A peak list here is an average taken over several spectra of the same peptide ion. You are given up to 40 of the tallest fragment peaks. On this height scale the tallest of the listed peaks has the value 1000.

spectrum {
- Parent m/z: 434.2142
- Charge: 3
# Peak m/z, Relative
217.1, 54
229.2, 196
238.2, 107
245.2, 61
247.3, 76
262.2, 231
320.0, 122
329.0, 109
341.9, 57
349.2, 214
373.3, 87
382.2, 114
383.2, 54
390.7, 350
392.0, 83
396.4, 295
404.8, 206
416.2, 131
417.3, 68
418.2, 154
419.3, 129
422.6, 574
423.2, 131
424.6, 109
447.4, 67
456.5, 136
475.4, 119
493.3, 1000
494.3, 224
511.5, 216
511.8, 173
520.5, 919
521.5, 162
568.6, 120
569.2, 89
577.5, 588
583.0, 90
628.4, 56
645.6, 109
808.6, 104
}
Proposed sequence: FNKPTGYGSSSR (0.99)
Modifications: none | Matched intensity: 53% | Backbone bonds with an ion: 5 of 11 | Protein match: Insulin-like growth factor 1 (IGF1, P05019) | Residues the ladder does not order: N2-K3, P4-G6, G8-S9, S10-R12
Assignments:
* 247.3 = y5++
* 262.2 = y2 or b2
* 329.0 = y6++
* 349.2 = y3
* 404.8 = b7++
* 447.4 = y9-H2O++
* 456.5 = y9++
* 493.3 = y5
* 494.3 = y5 13C
* 511.5 = b10-H2O++ or y10-H2O++
* 520.5 = y10++ or b10++
* 577.5 = y11++
* 628.4 = b6-NH3
* 808.6 = b7

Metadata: Taxonomy: Homo sapiens. The method of fragmentation was CID. Fragment m/z values are accurate only to about 0.5.